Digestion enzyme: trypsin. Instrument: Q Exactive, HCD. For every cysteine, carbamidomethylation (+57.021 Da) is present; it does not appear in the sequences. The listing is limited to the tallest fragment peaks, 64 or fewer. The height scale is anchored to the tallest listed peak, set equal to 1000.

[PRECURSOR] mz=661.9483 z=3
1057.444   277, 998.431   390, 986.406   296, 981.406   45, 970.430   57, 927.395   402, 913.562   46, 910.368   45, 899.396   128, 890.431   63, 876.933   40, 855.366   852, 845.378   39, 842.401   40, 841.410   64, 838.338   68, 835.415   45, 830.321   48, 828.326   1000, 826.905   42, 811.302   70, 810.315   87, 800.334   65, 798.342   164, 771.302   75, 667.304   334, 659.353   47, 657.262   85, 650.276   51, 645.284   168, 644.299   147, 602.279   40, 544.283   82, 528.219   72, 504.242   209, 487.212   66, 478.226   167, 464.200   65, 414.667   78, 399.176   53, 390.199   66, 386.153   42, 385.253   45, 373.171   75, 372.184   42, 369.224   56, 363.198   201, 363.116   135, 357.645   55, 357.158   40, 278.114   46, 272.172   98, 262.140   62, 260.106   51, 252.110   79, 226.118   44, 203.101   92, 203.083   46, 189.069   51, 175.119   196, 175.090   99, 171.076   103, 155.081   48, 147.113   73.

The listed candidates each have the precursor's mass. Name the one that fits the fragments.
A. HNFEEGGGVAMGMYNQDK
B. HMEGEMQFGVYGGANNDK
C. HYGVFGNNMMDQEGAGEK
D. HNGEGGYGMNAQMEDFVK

Answer: A

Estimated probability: 99%
Peak annotations: 828.33 (b8); 855.37 (y7); 927.40 (b9); 998.43 (b10); 667.30 (y5); 986.41 (y8); 1057.44 (y9); 504.24 (y4); 798.34 (y6); 899.40 (a9); 175.09 (internal AM-CO); 810.32 (b8-H2O); 657.26 (b5); 252.11 (b2); 414.67 (b8²⁺); 771.30 (b7); 373.17 (y3-NH3); 147.11 (y1); 528.22 (b4); 811.30 (b8-NH3); 838.34 (y7-NH3); 487.21 (y4-NH3); 390.20 (y3); 800.33 (a8); 464.20 (b9²⁺); 262.14 (y2); 970.43 (a10); 357.65 (b6²⁺); 399.18 (b3); 260.11 (internal AMG); 189.07 (internal MG); 650.28 (y5-NH3); 278.11 (internal YN); 203.08 (internal AM); 910.37 (b9-NH3); 981.41 (b10-NH3); 372.18 (y3-H2O); 386.15 (b7²⁺)